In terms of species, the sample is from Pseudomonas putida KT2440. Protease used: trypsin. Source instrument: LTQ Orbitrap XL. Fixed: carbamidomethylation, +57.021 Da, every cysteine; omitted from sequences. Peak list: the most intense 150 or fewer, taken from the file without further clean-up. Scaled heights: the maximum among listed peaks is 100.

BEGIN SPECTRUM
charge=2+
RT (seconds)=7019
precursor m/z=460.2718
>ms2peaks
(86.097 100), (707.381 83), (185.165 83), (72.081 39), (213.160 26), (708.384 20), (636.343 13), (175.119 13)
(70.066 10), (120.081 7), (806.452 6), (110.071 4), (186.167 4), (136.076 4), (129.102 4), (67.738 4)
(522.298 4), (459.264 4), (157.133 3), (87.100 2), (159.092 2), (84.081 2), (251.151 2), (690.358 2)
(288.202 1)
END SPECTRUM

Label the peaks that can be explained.
ion	m/z
y1 +R	175.12
y2 +L	288.20
y4 +SF	522.30
y5 +N	636.34
y6 +A	707.38
y7 +V	806.45
b2 +LV	213.16
y6-NH3	690.36
a2	185.17
immonium V	72.08
immonium L/I	86.10
immonium F	120.08
immonium L/I iso1	87.10
a2 iso1	186.17
y6 iso1	708.38

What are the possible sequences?
LVANSFLR
Posterior probability: 99%

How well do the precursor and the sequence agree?
We calculate m/z 460.2716, so the error is +0.4 ppm.